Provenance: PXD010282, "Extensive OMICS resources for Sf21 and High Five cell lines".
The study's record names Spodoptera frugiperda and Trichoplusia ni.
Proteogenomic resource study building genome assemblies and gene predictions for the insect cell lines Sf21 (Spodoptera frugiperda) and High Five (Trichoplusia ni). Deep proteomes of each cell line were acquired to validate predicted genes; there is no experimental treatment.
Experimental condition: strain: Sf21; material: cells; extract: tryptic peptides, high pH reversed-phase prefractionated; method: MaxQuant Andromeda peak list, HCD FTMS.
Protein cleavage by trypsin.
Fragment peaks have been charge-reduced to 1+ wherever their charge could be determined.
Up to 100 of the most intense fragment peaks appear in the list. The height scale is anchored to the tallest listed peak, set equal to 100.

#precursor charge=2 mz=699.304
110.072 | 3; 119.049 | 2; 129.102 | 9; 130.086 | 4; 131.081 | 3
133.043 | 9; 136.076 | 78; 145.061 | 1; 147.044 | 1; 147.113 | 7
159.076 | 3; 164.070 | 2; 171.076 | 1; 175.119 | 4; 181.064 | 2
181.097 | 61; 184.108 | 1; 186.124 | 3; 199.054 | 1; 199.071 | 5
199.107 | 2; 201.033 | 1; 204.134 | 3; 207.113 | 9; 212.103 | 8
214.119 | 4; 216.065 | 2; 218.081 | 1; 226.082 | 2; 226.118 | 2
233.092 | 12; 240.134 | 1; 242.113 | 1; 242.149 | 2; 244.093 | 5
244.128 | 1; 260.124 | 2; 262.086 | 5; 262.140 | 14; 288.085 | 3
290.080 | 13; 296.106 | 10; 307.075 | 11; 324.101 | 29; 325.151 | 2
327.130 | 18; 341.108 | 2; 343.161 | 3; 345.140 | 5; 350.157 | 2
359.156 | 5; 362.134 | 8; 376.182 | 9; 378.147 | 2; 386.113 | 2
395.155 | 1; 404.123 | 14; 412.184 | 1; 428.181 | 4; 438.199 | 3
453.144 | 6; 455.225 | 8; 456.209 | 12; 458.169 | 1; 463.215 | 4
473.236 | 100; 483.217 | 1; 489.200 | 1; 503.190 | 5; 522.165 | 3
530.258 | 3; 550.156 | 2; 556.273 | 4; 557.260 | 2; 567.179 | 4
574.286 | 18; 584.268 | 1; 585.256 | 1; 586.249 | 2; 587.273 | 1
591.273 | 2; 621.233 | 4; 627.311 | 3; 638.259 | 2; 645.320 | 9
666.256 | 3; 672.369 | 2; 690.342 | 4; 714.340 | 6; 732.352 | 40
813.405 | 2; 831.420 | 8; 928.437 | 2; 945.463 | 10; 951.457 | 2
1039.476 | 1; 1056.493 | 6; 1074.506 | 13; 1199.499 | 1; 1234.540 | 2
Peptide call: YC(+57.02)ENVSATPNDK
How sure: firm
PTMs: carbamidomethylation on C2 | Formula: C57H88N16O23S | Explained intensity: 81% | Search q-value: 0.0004 | Organism: Spodoptera frugiperda | Order not shown by the fragments: none
What each peak is: y1-H2O 129.102, y1-NH3 130.086, internal SA-CO 131.081, imm(C(cam)) 133.043, imm(Y) 136.076, y1 147.113, internal SA 159.076, internal TP-H2O 181.097, internal PN-CO 184.108, internal NV-CO 186.124, internal TP 199.107, internal PN 212.103, internal NV 214.119, internal EN-H2O 226.082, internal SAT-H2O 242.113, internal EN 244.093, y2-H2O 244.128, internal SAT 260.124, internal C(+57.02)E-CO 262.086, y2 262.140, internal C(+57.02)E 290.080, a2 296.106, b2 324.101, internal ENV-H2O 325.151, internal PND 327.130, internal ENV 343.161, y3-NH3 359.156, y3 376.182, internal C(+57.02)EN-H2O 386.113, internal C(+57.02)EN 404.123, b3 453.144, y4-H2O 455.225, y4-NH3 456.209, y4 473.236, internal C(+57.02)ENV 503.190, b4-NH3 550.156, y5-H2O 556.273, y5-NH3 557.260, y5 574.286, y6-H2O 627.311, a5 638.259, y6 645.320, b5 666.256, y7-H2O 714.340, y7 732.352, y8-H2O 813.405, y8 831.420, y9-NH3 928.437, y9 945.463, y10-H2O 1056.493, y10 1074.506, y11 1234.540